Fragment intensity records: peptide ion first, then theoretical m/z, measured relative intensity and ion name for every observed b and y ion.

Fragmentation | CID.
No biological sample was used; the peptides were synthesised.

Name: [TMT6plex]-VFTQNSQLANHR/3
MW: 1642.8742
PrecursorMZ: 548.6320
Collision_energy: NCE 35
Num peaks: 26
175.119 11 y1
213.614 1 y3(2+)
249.133 4 y4(2+)
305.675 12 y5(2+)
312.178 15 y2
329.239 10 b1
369.704 8 y6(2+)
413.220 27 y7(2+)
426.221 37 y3
470.241 23 y8(2+)
476.307 30 b2
497.258 100 y4
534.271 32 y9(2+)
577.355 30 b3
584.794 5 y10(2+)
610.342 99 y5
658.329 7 y11(2+)
705.413 58 b4
735.389 28 b11(2+)
738.401 39 y6
819.456 26 b5
825.433 17 y7
906.488 13 b6
939.476 10 y8
1034.547 15 b7
1147.631 2 b8

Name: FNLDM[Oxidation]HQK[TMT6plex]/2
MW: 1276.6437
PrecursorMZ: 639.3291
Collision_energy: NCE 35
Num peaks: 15
262.119 21 b2
375.203 10 b3
376.276 100 y1
394.718 50 y4(2+)
452.231 41 y5(2+)
490.230 19 b4
504.334 92 y2
508.773 52 y6(2+)
565.795 9 y7(2+)
641.393 5 y3
774.324 29 b6
788.429 31 y4
902.383 37 b7
903.456 32 y5
1016.540 6 y6

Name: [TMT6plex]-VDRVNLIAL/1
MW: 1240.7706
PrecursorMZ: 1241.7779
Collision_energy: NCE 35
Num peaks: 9
444.266 8 b2
600.367 6 b3
699.435 3 b4
798.520 100 y7
813.478 8 b5
913.547 4 y8
926.562 8 b6
1039.646 13 b7
1110.683 33 b8

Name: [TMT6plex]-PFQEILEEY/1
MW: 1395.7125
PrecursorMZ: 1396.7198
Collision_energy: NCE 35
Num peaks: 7
474.291 5 b2
602.350 13 b3
731.393 51 b4
844.477 59 b5
957.561 57 b6
1086.603 89 b7
1215.646 100 b8

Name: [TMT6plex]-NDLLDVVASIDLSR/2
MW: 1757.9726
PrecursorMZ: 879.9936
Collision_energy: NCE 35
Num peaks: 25
262.151 1 y2
344.213 9 b1
375.235 33 y3
459.240 57 b2
490.262 6 y4
572.324 20 b3
603.346 4 y5
685.408 18 b4
690.378 9 y6
761.415 18 y7
800.435 100 b5
860.484 20 y8
899.504 24 b6
959.552 75 y9
998.572 21 b7
1069.609 15 b8
1074.579 23 y10
1156.641 5 b9
1187.663 19 y11
1269.725 2 b10
1300.747 41 y12
1384.752 64 b11
1415.774 6 y13
1497.836 2 b12
1584.868 4 b13

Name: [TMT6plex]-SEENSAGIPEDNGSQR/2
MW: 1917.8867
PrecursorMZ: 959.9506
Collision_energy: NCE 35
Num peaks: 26
317.202 4 b1
446.245 16 b2
447.231 3 y4
561.274 81 y5
575.287 13 b3
676.301 26 y6
689.330 12 b4
776.362 15 b5
801.853 5 y15(2+)
805.344 2 y7
847.399 27 b6
902.396 95 y8
904.421 76 b7
1015.480 7 y9
1017.505 100 b8
1072.502 20 y10
1114.558 5 b9
1143.539 11 y11
1230.571 7 y12
1243.600 21 b10
1344.614 14 y13
1358.627 57 b11
1472.670 2 b12
1473.656 10 y14
1602.699 4 y15
1744.782 4 b15

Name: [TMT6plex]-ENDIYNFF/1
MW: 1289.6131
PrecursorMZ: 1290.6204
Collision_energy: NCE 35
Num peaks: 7
473.256 5 b2
588.283 72 b3
701.367 39 b4
864.430 40 b5
932.415 1 y7
978.473 71 b6
1125.541 100 b7

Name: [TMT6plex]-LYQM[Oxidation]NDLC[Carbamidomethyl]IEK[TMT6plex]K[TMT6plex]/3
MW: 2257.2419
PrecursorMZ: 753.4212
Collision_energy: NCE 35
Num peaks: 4
367.270 17 y2(2+)
624.891 100 y6(2+)
958.505 33 y11(2+)
1010.481 33 b6

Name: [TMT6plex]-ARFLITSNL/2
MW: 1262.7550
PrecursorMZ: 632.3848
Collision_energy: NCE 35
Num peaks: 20
246.145 5 y2
301.207 3 b1
333.177 2 y3
359.234 7 b4(2+)
415.776 12 b5(2+)
434.225 4 y4
457.308 12 b2
466.300 17 b6(2+)
482.285 3 y8(2+)
509.816 32 b7(2+)
547.309 4 y5
566.837 100 b8(2+)
604.377 28 b3
717.461 9 b4
807.461 1 y7
830.545 24 b5
931.593 10 b6
963.562 3 y8
1018.625 12 b7
1132.668 5 b8